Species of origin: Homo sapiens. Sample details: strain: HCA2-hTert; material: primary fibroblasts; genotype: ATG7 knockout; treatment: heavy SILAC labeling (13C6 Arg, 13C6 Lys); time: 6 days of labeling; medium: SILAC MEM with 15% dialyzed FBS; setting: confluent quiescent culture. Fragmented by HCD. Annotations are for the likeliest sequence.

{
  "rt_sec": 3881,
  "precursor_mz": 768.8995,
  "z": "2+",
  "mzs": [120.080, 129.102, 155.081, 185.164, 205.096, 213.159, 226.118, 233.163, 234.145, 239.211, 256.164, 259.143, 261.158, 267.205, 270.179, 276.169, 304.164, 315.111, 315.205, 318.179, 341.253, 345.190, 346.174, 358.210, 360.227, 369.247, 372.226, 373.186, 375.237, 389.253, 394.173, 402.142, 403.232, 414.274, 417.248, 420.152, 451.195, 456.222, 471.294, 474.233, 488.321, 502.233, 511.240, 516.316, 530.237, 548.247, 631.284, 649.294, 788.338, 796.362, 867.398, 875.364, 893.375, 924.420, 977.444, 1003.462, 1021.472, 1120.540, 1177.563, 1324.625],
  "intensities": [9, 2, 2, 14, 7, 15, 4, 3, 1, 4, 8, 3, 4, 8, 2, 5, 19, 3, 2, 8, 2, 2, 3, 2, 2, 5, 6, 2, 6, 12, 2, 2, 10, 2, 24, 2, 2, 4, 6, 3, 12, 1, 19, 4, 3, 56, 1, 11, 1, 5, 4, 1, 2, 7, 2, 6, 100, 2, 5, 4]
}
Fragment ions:
y2 +SK: 234.145
y3 +C(+57.02): 394.173
y4 +G: 451.195
y5 +P: 548.247
y6 +T: 649.294
y7 +F: 796.362
y8 +A: 867.398
y9 +G: 924.420
y10 +P: 1021.472
y10^2+: 511.240
y11 +V: 1120.540
y12 +G: 1177.563
y13 +F: 1324.625
b2 +VL: 213.159
b3 +F: 360.227
b4 +G: 417.248
b5 +V: 516.316
y1-18: 129.102
y5-18: 530.237
y6-18: 631.284
y10-18: 1003.462
y10-18^2+: 502.233
a2: 185.164
a4: 389.253
a5: 488.321
internal PG: 155.081
internal FG: 205.096
internal PGA: 226.118
internal LF-28: 233.163
internal LF: 261.158
internal FGV: 304.164
internal PGC(+57.02): 315.111
internal LFG: 318.179
internal FTP: 346.174
internal PGAF: 373.186
internal PGC(+57.02)S: 402.142
internal PGAFT: 474.233
immonium F: 120.080
Putative peptide: VLFGVPGAFTPGC(+57.02)SK, very high, 99%
Molecular formula: C71H109N17O19S
Theoretical neutral mass: 1535.7806 Da
Protein match: Peroxiredoxin-5, mitochondrial (PRDX5, P30044)
Observed mass: 1535.784 Da
Stretches of unproven order: V1-L2, S14-K15